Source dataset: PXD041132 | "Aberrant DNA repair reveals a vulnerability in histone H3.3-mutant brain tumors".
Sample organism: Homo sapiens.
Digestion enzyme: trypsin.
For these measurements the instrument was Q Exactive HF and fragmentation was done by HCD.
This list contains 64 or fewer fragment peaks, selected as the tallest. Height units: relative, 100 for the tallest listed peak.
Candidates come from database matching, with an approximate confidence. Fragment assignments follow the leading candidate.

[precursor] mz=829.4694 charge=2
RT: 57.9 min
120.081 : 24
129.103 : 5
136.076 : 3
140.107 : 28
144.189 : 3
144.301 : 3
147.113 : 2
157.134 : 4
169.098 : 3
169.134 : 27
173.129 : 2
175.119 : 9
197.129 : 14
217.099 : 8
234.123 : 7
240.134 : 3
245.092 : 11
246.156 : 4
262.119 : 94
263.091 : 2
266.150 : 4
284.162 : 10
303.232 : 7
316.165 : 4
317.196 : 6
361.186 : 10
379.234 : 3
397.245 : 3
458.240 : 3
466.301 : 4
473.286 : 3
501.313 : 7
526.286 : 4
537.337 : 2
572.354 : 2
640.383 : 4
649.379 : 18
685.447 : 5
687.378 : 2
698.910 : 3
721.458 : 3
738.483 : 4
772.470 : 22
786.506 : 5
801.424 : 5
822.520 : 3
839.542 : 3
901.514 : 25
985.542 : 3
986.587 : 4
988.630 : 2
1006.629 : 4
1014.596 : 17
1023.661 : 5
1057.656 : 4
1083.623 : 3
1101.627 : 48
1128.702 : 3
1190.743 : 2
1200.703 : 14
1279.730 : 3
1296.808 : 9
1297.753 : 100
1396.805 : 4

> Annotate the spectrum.
- y1, 175.12
- y2, 246.16
- y3, 317.20
- y4, 501.31
- y5, 685.45
- y6, 772.47
- y7, 901.51
- y8, 1014.60
- y9, 1101.63
- y10, 1200.70
- y11, 1297.75
- y11++, 649.38
- y12, 1396.81
- y12++, 698.91
- b2, 262.12
- b3, 361.19
- b4, 458.24
- y9-H2O, 1083.62
- y11-H2O, 1279.73
- y11-H2O++, 640.38
- b2-NH3, 245.09
- a2, 234.12
- VP-CO internal, 169.13
- VP internal, 197.13
- PVS-H2O internal, 266.15
- PVS internal, 284.16
- PVSL internal, 397.25
- PVSLE internal, 526.29
- imm F, 120.08

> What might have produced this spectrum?
- FNVPVSLESK[+56.0262]K[+56.0262]AAR, probability 90%

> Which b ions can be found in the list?
b2, b3 and b4.

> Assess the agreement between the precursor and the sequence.
Compared with the calculated m/z (829.4672), the error amounts to +2.6 ppm.

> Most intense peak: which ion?
It is y11 at m/z 1297.753: the last 11 residues (PVSLESKKAAR), charge 1+.

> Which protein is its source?
SAP domain-containing ribonucleoprotein (SARNP, P82979), residues 110 to 123.